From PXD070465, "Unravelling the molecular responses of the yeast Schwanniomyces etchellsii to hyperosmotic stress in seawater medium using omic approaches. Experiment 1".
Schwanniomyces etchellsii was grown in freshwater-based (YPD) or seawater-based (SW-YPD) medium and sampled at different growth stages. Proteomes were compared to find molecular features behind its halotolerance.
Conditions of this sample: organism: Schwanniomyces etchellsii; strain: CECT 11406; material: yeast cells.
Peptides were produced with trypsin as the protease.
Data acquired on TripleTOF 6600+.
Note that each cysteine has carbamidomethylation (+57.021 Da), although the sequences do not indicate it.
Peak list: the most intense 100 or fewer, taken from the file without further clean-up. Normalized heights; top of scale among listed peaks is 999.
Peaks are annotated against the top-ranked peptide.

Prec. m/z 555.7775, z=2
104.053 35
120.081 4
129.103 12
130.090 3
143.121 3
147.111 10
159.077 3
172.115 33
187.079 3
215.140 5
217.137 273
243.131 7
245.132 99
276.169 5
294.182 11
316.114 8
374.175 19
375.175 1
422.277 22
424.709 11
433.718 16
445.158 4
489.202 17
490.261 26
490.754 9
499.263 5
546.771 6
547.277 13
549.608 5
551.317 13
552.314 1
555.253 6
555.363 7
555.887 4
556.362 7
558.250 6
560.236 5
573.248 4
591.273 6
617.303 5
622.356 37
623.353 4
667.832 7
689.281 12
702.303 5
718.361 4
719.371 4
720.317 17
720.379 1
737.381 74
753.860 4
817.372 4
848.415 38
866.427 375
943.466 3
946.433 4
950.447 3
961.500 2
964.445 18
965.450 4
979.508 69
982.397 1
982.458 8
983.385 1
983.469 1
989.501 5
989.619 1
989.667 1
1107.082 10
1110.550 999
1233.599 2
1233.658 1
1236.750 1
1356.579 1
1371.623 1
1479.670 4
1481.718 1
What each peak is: 147.111 is y1+, 294.182 is y2+, 422.277 is y3+, 551.317 is y4+, 622.356 is y5+, 737.381 is y6+, 866.427 is y7+, 433.718 is y7++, 979.508 is y8+, 490.261 is y8++, 245.132 is b2+, 374.175 is b3+, 489.202 is b4+, 560.236 is b5+, 689.281 is b6+, 817.372 is b7+, 964.445 is b8+, 129.103 is y1-H2O+, 276.169 is y2-H2O+, 719.371 is y6-H2O+, 848.415 is y7-H2O+, 424.709 is y7-H2O++, 961.500 is y8-H2O+, 946.433 is b8-H2O+, 217.137 is a2+, 546.771 is parent-H2O++, 1110.550 is parent+, 316.114 is int(EDA), 445.158 is int(EDAE), 104.053 is imm M, 120.081 is imm F, 375.175 is b3+ isotope, 623.353 is y5+ isotope, 720.379 is y6-H2O+ isotope, 965.450 is b8+ isotope
Call: MIEDAEKFK
Confidence: 0.99
Formula: C49H79N11O16S | Error: -2.0 ppm | Explained intensity: 91% | Cleavages seen: 8 of 8 | Measured neutral mass: 1109.540 Da